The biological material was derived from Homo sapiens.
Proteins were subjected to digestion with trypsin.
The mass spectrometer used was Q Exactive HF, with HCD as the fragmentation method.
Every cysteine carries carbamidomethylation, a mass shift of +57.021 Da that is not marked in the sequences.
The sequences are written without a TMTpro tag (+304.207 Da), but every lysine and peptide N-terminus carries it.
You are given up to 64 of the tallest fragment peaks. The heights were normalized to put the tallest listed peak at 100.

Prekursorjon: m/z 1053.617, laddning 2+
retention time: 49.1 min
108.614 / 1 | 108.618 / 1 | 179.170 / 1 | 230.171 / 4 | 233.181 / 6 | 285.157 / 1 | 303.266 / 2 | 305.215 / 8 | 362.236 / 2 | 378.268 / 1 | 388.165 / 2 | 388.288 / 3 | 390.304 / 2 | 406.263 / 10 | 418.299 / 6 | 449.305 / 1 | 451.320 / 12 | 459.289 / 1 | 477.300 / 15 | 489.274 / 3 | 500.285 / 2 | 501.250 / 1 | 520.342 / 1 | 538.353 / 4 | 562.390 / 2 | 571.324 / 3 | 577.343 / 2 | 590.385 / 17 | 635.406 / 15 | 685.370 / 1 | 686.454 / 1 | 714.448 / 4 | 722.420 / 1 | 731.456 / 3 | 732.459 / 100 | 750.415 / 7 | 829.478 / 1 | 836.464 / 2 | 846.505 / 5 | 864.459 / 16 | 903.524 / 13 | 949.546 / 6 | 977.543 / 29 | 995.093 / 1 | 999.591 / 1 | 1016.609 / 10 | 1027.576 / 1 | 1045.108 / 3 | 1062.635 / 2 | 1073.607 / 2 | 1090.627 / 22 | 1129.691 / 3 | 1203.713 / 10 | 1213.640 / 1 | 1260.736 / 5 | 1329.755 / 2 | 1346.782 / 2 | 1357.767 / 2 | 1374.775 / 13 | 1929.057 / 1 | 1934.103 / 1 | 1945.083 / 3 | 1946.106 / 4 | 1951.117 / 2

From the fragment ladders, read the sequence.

Taking the precursor at m/z 1053.617 with its charge of 2+, we get a neutral mass of 2105.219 Da.

y ions read from the C-terminal end; the starting point is water plus a proton (19.018):
y1 451.320: +432.302 = K(+304.21)
y2 538.353: +87.033 = S
y3 635.406: +97.053 = P
y4 732.459: +97.053 = P
y5 846.505: +114.046 = N
y6 903.524: +57.019 = G
y7 1016.609: +113.085 = L/I
y8 1129.691: +113.082 = L/I
Step from the last y ion to MH+: 976.54 = an unresolved gap

Reading the b ions from the N-terminus, with a proton (1.007) as the start:
b1 406.263: +405.256 = T with the terminal +304.21
b2 477.300: +71.037 = A
b3 590.385: +113.085 = L/I
b4 750.415: +160.030 = C(+57.02)
b5 864.459: +114.044 = N
b6 977.543: +113.084 = L/I
b7 1090.627: +113.084 = L/I
b8 1203.713: +113.086 = L/I
b9 1260.736: +57.023 = G
b10 1374.775: +114.039 = N

The peptide assignment is TAICNLILGNPPSK, for which the calculated mass is 2105.216 Da. The masses do not tell L from I, so that choice is not read from the ladders.

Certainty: 99%
Fragment assignments: y1 at 451.320 | y2 at 538.353 | y3 at 635.406 | y4 at 732.459 | y5 at 846.505 | y6 at 903.524 | y7 at 1016.609 | y8 at 1129.691 | b1 at 406.263 | b2 at 477.300 | b3 at 590.385 | b4 at 750.415 | b5 at 864.459 | b6 at 977.543 | b7 at 1090.627 | b8 at 1203.713 | b9 at 1260.736 | b10 at 1374.775 | y2-H2O at 520.342 | y4-H2O at 714.448 | y5-NH3 at 829.478 | y7-NH3 at 999.591 | b2-H2O at 459.289 | b7-NH3 at 1073.607 | a1 at 378.268 | a2 at 449.305 | a3 at 562.390 | a4 at 722.420 | a5 at 836.464 | a6 at 949.546 | a7 at 1062.635 | a10 at 1346.782 | prec-NH3++ at 1045.108 | int(LGN) at 285.157 | int(ICN) at 388.165 | int(ICNL) at 501.250 | whole tag at 305.215